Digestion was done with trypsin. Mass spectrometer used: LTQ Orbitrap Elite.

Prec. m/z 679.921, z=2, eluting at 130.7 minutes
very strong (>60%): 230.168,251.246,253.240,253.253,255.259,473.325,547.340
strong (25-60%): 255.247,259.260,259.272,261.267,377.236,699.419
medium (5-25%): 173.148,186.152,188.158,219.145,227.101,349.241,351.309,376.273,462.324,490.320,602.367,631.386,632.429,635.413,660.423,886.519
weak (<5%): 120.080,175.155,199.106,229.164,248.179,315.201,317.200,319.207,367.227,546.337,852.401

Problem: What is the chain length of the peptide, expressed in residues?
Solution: 8 residues.

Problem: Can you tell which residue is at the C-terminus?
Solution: Lysine [K].

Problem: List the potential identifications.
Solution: (+229.16)-FIGIPEPK(+229.16)
Assignment confidence: 0.99
Alternative assignments: none found

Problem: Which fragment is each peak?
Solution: 120.080 imm(F), 230.168 whole tag, 349.241 a1, 376.273 y1, 377.236 b1, 462.324 a2, 473.325 y2, 490.320 b2, 547.340 b3, 602.367 y3, 632.429 a4, 660.423 b4, 699.419 y4, 886.519 b6